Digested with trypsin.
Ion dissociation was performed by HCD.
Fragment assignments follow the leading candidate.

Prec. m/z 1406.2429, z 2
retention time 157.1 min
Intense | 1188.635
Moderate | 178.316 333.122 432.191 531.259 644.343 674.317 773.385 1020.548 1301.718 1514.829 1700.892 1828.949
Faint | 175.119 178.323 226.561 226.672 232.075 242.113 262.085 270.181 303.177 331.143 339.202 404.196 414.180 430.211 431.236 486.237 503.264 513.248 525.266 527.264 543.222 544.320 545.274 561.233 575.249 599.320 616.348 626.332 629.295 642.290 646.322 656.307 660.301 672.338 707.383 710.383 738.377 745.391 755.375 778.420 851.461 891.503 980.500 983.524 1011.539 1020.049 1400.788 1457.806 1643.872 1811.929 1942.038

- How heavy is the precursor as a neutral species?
  2810.471 Da, i.e. (m/z − 1.00728) × 2.

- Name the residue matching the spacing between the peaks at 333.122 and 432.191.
  Taking the difference yields 99.069, in agreement with valine (V), residue mass 99.068.

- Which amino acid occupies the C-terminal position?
  R, that is, arginine.

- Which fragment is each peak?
  175.12 y1, 303.18 y3, 431.24 y4, 544.32 y5, 707.38 y6, 778.42 y7, 891.50 y8, 1020.55 y9, 1188.64 y11, 1301.72 y12, 1400.79 y13, 1457.81 y14, 1514.83 y15, 1643.87 y16, 1700.89 y17, 1828.95 y18, 1942.04 y19, 1020.05 y20(2+), 262.09 b2, 333.12 b3, 432.19 b4, 531.26 b5, 644.34 b6, 773.39 b7, 983.52 b9, 1811.93 y18-17, 1011.54 y20-17(2+), 414.18 b4-18, 513.25 b5-18, 626.33 b6-18, 755.38 b7-18, 404.20 a4, 503.26 a5, 616.35 a6, 745.39 a7, 232.08 internal C[+57.0215]A, 270.18 internal AVV, 331.14 internal C[+57.0215]AV, 339.20 internal PIQ, 430.21 internal C[+57.0215]AVV, 525.27 internal PIQGE

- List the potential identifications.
  TC[+57.0215]AVVLEPIQGEGGVLPAELAYLQGAR (prob. 99%)

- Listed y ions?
  y1, y3, y4, y5, y6, y7, y8, y9, y11, y12, y13, y14, y15, y16, y17, y18, y19 and y20.

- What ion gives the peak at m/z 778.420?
  The peak at m/z 778.420 is assigned to y7, which represents the last 7 residues (AYLQGAR), charge 1+.

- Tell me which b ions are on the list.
  b2, b3, b4, b5, b6, b7 and b9.